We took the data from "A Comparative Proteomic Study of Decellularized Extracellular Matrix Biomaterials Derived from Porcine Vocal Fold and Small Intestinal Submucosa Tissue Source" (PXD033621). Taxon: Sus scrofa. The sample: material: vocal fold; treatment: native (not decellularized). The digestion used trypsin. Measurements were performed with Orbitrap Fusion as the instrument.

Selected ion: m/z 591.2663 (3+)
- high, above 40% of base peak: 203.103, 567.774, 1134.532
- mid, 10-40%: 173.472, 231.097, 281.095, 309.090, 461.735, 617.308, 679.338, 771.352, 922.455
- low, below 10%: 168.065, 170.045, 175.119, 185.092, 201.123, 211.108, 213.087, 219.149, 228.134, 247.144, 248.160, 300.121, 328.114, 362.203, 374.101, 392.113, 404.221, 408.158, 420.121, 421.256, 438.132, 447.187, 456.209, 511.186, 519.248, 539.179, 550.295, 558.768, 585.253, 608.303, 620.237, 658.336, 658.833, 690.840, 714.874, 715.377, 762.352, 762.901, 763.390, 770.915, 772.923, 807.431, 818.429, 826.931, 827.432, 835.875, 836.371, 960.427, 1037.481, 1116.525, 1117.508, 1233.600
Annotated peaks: 175.119 = y1; 421.256 = y3; 550.295 = y4; 679.338 = y5; 807.431 = y6; 404.221 = y6^2; 922.455 = y7; 461.735 = y7^2; 1037.481 = y8; 519.248 = y8^2; 1134.532 = y9; 567.774 = y9^2; 1233.600 = y10; 617.308 = y10^2; 690.840 = y11^2; 771.352 = y12^2; 835.875 = y13^2; 231.097 = b2; 392.113 = b3; 539.179 = b4; 1116.525 = y9-18; 1117.508 = y9-17; 558.768 = y9-18^2; 608.303 = y10-18^2; 762.352 = y12-18^2; 213.087 = b2-18; 374.101 = b3-18; 620.237 = b5-18; 203.103 = a2; 511.186 = a4; 585.253 = precursor-18^3; 219.149 = int(FV-28); 247.144 = int(FV); 281.095 = int(C[+58.0055]F-28); 309.090 = int(C[+58.0055]F); 328.114 = int(PDD); 408.158 = int(C[+58.0055]FV); 420.121 = int(EC[+58.0055]F-18); 438.132 = int(EC[+58.0055]F); 456.209 = int(PDDK); 836.371 = y13^2 13C
Match: TEC[+58.0055]FVPDDKEEFVR
Probability: 99%
Could also be: n/a
Share of listed intensity explained: 86%
Observed mass: 1770.777 Da